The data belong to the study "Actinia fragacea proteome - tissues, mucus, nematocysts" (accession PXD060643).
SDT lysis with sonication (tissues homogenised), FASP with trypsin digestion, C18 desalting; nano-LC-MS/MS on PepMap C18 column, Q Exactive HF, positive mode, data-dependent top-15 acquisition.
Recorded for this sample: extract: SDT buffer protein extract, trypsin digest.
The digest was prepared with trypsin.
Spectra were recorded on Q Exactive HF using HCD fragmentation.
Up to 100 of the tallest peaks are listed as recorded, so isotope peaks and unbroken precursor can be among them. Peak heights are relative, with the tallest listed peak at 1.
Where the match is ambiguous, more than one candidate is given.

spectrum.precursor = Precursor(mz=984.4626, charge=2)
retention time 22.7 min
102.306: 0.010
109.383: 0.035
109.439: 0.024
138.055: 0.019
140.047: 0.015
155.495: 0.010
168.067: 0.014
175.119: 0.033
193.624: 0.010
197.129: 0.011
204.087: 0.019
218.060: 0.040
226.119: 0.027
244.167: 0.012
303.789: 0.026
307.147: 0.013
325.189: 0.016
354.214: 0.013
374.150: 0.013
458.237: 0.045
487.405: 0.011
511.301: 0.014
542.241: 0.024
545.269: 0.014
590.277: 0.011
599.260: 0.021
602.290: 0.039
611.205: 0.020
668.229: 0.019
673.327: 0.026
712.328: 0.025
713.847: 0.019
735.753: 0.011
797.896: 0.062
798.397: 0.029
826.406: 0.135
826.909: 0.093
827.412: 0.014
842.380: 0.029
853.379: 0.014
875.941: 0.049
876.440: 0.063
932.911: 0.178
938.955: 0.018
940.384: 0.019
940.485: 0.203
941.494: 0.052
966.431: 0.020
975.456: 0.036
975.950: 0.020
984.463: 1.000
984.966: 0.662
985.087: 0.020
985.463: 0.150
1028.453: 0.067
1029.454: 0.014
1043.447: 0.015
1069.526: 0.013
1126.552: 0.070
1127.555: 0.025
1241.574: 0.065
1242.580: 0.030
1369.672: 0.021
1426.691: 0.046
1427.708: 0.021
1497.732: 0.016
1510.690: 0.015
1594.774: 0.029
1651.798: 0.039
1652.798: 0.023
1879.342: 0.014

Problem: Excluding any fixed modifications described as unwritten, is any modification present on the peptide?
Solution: Yes, the peptide is modified: carbamidomethylation on C2.

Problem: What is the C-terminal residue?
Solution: The residue is arginine (R).

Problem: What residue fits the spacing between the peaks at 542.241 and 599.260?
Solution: Spacing 57.019 -> glycine (G), residue mass 57.021.

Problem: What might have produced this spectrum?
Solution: GC(+57.02)VGPAGKDGEPGLAGSPGER
Probability: 90%
Other candidates: none

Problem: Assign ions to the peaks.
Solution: 175.119: y1, 458.237: y4, 545.269: y5, 602.290: y6, 673.327: y7, 940.485: y10, 1069.526: y11, 1126.552: y12, 1241.574: y13, 1369.672: y14, 1426.691: y15, 713.847: y15++, 1497.732: y16, 1594.774: y17, 797.896: y17++, 1651.798: y18, 826.406: y18++, 875.941: y19++, 218.060: b2, 374.150: b4, 542.241: b6, 599.260: b7, 842.380: b9, 1028.453: b11, 712.328: b16++, 1510.690: b17, 975.456: precursor-H2O++, 984.463: precursor++, 226.119: internal GPA, 325.189: internal VGPA, 354.214: internal PAGK, 798.397: y17++ isotope, 826.909: y18++ isotope, 827.412: y18++ 2nd isotope, 876.440: y19++ isotope, 941.494: y10 isotope, 975.950: precursor-H2O++ isotope, 984.966: precursor++ isotope, 985.463: precursor++ 2nd isotope, 1029.454: b11 isotope, 1127.555: y12 isotope, 1242.580: y13 isotope, 1652.798: y18 isotope

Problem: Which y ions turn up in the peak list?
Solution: y1, y4, y5, y6, y7, y10, y11, y12, y13, y14, y15, y16, y17, y18 and y19.